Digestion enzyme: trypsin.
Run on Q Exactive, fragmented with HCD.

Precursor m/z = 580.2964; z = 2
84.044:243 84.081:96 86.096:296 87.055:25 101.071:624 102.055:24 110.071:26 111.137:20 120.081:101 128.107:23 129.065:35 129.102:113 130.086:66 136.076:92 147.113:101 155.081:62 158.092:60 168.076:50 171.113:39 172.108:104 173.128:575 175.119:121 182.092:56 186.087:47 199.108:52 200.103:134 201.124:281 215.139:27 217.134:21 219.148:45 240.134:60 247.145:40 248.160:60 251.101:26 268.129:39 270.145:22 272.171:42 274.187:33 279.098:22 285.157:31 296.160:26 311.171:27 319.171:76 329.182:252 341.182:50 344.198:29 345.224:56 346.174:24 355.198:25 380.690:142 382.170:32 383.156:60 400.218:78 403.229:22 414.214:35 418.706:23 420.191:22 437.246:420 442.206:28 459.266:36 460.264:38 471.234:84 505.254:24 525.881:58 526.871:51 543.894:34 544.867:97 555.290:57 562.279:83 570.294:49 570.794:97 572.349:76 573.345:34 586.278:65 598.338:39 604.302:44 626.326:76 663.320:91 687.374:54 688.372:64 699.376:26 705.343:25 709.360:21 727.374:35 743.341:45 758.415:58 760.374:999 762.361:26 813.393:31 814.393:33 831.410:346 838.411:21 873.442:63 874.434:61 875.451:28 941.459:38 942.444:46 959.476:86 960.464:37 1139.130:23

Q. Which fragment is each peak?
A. 175.119 y1 +R, 319.171 y3 +SG, 505.254 y4 +W, 562.279 y5 +G, 663.320 y6 +T, 760.374 y7 +P, 380.690 y7++, 831.410 y8 +A, 959.476 y9 +Q, 201.124 b2 +SL, 329.182 b3 +Q, 400.218 b4 +A, 158.092 y1-NH3, 743.341 y7-NH3, 813.393 y8-H2O, 941.459 y9-H2O, 942.444 y9-NH3, 471.234 y9-H2O++, 311.171 b3-H2O, 173.128 a2, 171.113 int PT-CO, 172.108 int QA-CO, 199.108 int PT, 200.103 int QA, 270.145 int APT, 442.206 int PTGW, 84.044 immonium Q-NH3, 86.096 immonium L/I, 101.071 immonium Q

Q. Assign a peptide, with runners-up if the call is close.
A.
1. SLQAPTGWSGR: 99%

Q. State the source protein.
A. Thaumatin-like protein (At4g38660, A0A654FWQ7, Arabidopsis thaliana), residues 69 to 79; it is shared, with other genes numbering 3.

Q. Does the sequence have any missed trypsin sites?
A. None were missed.

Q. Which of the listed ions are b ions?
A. b2, b3 and b4.

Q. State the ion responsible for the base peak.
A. m/z 760.374, ion y7, the last 7 residues (PTGWSGR), charge 1+.